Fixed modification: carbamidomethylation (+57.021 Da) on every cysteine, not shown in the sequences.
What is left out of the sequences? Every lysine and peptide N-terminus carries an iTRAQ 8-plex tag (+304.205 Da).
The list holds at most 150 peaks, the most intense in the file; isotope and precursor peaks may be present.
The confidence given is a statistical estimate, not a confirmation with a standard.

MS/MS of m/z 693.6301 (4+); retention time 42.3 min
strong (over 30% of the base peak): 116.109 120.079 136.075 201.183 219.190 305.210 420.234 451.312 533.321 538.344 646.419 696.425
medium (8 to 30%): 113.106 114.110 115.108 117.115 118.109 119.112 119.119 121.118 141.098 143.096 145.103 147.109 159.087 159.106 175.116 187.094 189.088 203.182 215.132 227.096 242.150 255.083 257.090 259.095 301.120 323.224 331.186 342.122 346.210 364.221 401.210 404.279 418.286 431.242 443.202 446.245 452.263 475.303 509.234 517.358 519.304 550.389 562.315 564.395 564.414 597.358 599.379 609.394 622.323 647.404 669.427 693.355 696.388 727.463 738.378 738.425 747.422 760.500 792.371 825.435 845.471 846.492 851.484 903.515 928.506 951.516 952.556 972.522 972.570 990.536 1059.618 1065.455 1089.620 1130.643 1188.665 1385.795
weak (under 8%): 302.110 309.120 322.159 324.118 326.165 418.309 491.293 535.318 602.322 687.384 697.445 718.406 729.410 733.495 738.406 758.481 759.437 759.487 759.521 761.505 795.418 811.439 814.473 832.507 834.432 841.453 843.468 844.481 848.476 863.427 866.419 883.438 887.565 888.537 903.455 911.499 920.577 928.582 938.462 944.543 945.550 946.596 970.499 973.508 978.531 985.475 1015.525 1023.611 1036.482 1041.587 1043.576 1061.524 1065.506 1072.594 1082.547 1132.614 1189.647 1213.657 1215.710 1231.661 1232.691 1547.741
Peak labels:
- y_1, 451.31
- y_2, 564.40
- y_3, 727.46
- b_2, 517.36
- b_4, 747.42
- b_5, 846.49
- b_6, 903.52
- b_7, 990.54
- b_8, 1089.62
- b_9, 1188.67
- y_5-NH3, 911.50
- b_4-H2O, 729.41
- b_7-H2O, 972.52
- b_7-NH3, 973.51
- b_8-NH3, 1072.59
- imm(Y), 136.08
- tag ion, 305.21
- reporter ion, 113.11
- reporter ion, 114.11
- reporter ion, 115.11
- reporter ion, 116.11
- reporter ion, 117.12
- reporter ion, 118.11
- reporter ion, 119.11
- reporter ion, 119.12
- reporter ion, 121.12
ID: LVN(deam)DVGSVVNTDPEVNSYLK
How sure: 95%
Lower-ranked matches: none
Modifications: deamidation on N3 | Chemical formula: C108[13C]14H199N29[15N]2O41 | Share of listed intensity explained: 26% | Neutral mass: 2770.491 Da

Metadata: Sample species: Arachis hypogaea. Sample details: run type: fraction series; material: shell; extract: high-pH reversed-phase peptide fraction; itraq channels: mixed treatment conditions. The protein sample was treated with trypsin for digestion. Which instrument? TripleTOF 5600.